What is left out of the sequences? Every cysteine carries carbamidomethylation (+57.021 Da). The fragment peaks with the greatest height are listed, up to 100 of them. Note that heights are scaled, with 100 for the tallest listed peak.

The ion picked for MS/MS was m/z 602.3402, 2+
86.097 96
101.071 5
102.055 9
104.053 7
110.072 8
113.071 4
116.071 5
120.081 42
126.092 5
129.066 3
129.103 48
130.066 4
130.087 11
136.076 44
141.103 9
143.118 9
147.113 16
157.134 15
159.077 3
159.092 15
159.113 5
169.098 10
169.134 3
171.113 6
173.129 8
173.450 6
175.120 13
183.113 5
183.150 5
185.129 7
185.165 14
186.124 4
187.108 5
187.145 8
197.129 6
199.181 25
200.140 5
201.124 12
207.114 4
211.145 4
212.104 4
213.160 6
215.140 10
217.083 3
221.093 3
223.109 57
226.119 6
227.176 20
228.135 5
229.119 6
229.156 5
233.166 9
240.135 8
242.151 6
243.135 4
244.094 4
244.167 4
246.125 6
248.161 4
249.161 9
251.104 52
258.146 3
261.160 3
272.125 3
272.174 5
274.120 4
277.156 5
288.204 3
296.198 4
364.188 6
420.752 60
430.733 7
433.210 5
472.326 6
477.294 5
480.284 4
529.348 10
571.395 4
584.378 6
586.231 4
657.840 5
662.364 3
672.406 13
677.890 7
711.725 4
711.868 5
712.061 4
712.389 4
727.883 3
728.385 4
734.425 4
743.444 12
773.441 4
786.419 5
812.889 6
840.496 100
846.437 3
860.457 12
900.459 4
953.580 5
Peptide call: SYIPAAEALLR [99%]
PTMs: none; Elemental formula: C55H90N14O16; Calculated monoisotopic mass: 1202.6659 Da; Precursor mass error: -0.1 ppm
Marked peaks:
840.496	y8
86.097	imm(L/I)
420.752	y8(2+)
223.109	a2
251.104	b2
136.076	imm(Y)
199.181	internal LL-CO
227.176	internal LL
157.134	internal AL-CO
175.120	y1
672.406	y6
743.444	y7
169.098	internal PA
249.161	internal YI-CO
141.103	internal PA-CO
102.055	imm(E)
240.135	internal PAA
185.129	internal AL
472.326	y4
364.188	b3
477.294	y9(2+)
953.580	y9
183.150	internal IP-CO
277.156	internal YI
211.145	internal IP
272.125	internal AAE
288.204	y2

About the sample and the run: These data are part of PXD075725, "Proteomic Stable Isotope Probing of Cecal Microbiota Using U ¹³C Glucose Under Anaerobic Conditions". Sample conditions: organism: mouse cecal microbiota; treatment: 100% U-13C glucose labelling; medium: deoxygenated M9 medium with 0.3 g/L sodium thioglycolate; setting: anaerobic incubation. Enzyme used for proteolysis: trypsin. Mass spectrometer: Orbitrap Fusion Lumos. Fragmentation method: HCD.